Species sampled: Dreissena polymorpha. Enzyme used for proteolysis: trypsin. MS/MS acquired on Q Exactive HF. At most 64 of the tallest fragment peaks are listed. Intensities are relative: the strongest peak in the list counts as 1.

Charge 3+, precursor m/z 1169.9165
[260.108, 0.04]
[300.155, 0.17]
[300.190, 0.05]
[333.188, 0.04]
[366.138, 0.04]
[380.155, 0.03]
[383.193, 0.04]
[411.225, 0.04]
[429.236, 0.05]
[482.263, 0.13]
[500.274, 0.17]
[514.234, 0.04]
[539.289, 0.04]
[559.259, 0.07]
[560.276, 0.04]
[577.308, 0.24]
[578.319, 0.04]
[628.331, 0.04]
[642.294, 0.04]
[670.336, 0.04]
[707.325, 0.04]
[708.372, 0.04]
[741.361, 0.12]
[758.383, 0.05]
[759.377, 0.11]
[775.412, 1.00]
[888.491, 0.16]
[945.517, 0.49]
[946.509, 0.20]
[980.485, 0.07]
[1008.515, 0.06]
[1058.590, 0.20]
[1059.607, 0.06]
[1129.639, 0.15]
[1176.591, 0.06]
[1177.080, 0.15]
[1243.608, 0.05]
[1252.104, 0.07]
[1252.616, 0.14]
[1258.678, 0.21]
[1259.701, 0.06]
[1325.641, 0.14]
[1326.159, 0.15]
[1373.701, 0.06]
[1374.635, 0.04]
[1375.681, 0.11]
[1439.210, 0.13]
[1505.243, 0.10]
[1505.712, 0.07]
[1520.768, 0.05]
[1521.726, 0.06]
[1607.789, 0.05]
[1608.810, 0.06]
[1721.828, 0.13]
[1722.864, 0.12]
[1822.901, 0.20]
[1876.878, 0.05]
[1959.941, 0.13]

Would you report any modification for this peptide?
No, there is none to report.

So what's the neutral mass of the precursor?
3506.728 Da, i.e. (m/z − 1.00728) × 3.

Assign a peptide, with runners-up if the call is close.
TVVEAMGAVFGGTQSLHTNSFDEALGLPTPFSAR - 99%

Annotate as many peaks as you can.
mz,ion
775.41,y7
945.52,y9
577.31,y5
1258.68,y12
1822.90,y17
1058.59,y10
300.16,internal VEA
500.27,b5
888.49,y8
1129.64,y11
1252.62,y24^2 13C
1325.64,y25^2
482.26,b5-H2O
1439.21,y28^2
1721.83,y16
1959.94,y18
741.36,b8-H2O
759.38,b8
980.49,y18^2
1252.10,y24^2
1505.71,b30-H2O^2
1373.70,y13
1520.77,y14
1243.61,y24-NH3^2
300.19,b3
1607.79,y15
758.38,y7-NH3
429.24,b4
260.11,internal AMG
560.28,y5-NH3
333.19,y3
670.34,b7-H2O
411.23,b4-H2O

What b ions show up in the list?
b3, b4, b5 and b8.

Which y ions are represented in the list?
y3, y5, y7, y8, y9, y10, y11, y12, y13, y14, y15, y16, y17, y18, y24, y25 and y28.

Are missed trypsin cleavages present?
No missed sites.